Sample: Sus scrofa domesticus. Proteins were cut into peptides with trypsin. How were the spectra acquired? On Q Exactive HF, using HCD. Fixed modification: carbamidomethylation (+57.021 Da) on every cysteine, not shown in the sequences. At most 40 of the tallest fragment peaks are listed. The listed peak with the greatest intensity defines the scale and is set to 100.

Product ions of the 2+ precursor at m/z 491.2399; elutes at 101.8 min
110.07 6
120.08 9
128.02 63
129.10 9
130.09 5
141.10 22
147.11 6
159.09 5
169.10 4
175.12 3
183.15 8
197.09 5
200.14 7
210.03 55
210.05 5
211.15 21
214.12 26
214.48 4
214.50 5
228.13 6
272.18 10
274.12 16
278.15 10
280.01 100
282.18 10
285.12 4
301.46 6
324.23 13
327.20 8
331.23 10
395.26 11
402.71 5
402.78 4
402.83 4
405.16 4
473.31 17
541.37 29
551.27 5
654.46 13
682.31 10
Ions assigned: 129.10 (y(1)-H2O), 130.09 (y(1)-NH3), 147.11 (y(1)), 159.09 (imm W), 272.18 (a(2)), 278.15 (y(2)), 551.27 (y(5)), 682.31 (y(6))
Assignment: LWMAAMMK (90%)
Mods: none
Molecular formula: C44H72N10O9S3
Calculated monoisotopic mass: 980.4646 Da
Matched intensity: 10%
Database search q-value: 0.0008
Order not fixed by the main ion series: L1-W2, A4-M6